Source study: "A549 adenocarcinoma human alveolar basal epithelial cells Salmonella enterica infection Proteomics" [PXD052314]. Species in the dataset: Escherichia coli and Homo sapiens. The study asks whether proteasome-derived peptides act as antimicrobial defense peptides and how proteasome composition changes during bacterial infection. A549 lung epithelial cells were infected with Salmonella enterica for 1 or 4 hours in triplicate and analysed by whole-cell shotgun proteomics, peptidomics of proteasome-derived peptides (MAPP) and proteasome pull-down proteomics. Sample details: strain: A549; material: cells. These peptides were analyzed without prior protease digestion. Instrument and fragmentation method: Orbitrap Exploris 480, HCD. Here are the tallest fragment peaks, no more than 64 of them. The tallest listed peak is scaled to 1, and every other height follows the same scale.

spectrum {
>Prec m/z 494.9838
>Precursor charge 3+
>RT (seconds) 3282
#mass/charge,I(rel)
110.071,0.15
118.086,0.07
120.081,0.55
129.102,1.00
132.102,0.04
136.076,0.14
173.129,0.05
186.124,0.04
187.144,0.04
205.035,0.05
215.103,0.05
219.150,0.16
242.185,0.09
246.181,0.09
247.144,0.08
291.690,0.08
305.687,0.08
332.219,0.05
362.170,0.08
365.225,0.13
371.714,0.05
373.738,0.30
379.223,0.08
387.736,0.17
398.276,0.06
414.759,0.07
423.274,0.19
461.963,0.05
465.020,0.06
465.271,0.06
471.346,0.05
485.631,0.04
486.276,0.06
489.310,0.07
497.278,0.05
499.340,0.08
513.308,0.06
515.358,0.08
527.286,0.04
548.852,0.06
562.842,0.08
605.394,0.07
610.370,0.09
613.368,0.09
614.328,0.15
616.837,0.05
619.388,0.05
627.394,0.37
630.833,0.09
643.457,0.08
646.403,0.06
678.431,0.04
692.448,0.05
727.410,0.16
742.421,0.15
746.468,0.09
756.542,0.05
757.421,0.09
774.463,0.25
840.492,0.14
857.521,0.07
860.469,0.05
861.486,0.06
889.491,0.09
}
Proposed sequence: KGGVAGGSILKGVLKV
Confidence: high, 99%
Alternatives: nothing close
Modified residues: none; Theoretical neutral mass: 1481.9293 Da; Precursor error: +0.1 ppm; Intensity explained: 17%; Bonds covered: 10 of 15; Neutral mass: 1481.930 Da
Explained peaks: 118.086 = y1; 246.181 = y2; 515.358 = y5; 643.457 = y6; 756.542 = y7; 186.124 = b2; 527.286 = b7; 614.328 = b8; 727.410 = b9; 840.492 = b10; 513.308 = b12++; 562.842 = b13++; 619.388 = b14++; 610.370 = b14-H2O++; 489.310 = prec-NH3+++